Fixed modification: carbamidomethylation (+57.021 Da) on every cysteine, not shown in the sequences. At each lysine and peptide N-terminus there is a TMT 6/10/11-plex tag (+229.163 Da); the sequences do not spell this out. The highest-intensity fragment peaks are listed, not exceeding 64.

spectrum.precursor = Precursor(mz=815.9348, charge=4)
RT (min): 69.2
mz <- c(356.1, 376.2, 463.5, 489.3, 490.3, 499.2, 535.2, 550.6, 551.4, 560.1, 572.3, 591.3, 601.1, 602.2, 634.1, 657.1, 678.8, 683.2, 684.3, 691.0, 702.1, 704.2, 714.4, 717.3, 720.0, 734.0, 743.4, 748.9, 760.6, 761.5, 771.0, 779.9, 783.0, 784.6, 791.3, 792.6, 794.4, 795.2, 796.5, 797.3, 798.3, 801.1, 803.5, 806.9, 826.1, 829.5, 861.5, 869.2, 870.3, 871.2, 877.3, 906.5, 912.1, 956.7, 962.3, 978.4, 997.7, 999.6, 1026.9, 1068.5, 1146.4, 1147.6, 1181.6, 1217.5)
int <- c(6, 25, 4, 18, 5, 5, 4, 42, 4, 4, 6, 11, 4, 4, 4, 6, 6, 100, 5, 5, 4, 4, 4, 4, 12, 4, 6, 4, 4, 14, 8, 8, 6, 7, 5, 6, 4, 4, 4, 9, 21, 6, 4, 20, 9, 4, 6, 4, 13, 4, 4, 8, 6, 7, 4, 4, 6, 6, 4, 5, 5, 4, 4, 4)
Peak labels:
- 376.2: y1
- 489.3: y2
- 490.3: y2 13C
- 591.3: b9^2+
- 717.3: y4
- 720.0: b11^2+
- 761.5: b12-18^2+ or y11^2+
- 794.4: b5-18
- 797.3: y12^2+
- 826.1: b13-18^2+
- 870.3: b14^2+
- 912.1: y14^2+
- 1068.5: b8
- 1181.6: b9
ID: EPENINAALQETEAPYISIACDLIK (prob. 99%)
Mods: only the fixed ones; Molecular formula: C138[13C]8H236N32[15N]2O47S; Error: +1.5 ppm; Intensity explained: 25%; Protein's organism: Homo sapiens; Neutral mass: 3259.710 Da; Order not shown by the fragments: E1-A8, Q10-E11, T12-E13, P15-C21, D22-L23

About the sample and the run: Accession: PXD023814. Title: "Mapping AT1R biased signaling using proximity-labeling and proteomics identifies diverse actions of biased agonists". Material from Homo sapiens was analysed. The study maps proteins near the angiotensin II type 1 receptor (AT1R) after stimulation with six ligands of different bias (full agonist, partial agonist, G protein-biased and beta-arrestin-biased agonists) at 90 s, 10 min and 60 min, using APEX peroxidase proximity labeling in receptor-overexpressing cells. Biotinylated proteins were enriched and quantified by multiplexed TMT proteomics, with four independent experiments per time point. The sample: material: cells (streptavidin-enriched proximity-labeled proteins); genotype: doxycycline-inducible AT1R-APEX overexpression; extract: biotin-streptavidin enrichment; method: TMT multiplexed labeling, Orbitrap. Protease used: trypsin. Fragmentation was done with CID. MS2 resolution: low (0.5 m/z tolerance).